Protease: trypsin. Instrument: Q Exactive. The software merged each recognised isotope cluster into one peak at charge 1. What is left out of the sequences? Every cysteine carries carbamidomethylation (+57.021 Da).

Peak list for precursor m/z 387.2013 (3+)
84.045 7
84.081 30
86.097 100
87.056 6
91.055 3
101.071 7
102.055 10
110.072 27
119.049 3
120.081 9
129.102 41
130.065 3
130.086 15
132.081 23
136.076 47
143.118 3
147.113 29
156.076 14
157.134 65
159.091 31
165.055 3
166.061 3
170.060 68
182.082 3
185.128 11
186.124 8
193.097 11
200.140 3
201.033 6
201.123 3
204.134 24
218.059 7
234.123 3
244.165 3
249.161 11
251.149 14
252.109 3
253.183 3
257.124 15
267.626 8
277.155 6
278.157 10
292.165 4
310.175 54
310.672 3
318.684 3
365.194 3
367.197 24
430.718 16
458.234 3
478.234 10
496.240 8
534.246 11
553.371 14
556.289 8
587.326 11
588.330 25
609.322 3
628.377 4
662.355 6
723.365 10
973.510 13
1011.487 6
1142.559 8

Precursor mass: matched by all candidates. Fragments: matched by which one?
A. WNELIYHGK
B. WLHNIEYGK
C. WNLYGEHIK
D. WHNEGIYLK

B
b and y ions matched: 3 for A, 8 for B, 3 for C and 2 for D.

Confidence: confident, 99%
Annotated peaks:
| m/z | ion |
|---|---|
| 84.045 | imm. E-H2O |
| 84.081 | imm. K-NH3 |
| 86.097 | imm. L/I |
| 87.056 | imm. N |
| 102.055 | imm. E |
| 110.072 | imm. H |
| 129.102 | y1-H2O |
| 130.086 | y1-NH3 |
| 136.076 | imm. Y |
| 147.113 | y1 |
| 159.091 | imm. W |
| 186.124 | y2-H2O |
| 204.134 | y2 |
| 267.626 | b4-NH3 2+ |
| 365.194 | int(LHN) |
| 367.197 | y3 |
| 430.718 | y7 2+ |
| 478.234 | y4-H2O |
| 496.240 | y4 |
| 534.246 | b4-NH3 |
| 609.322 | y5 |
| 723.365 | y6 |
| 973.510 | y8 |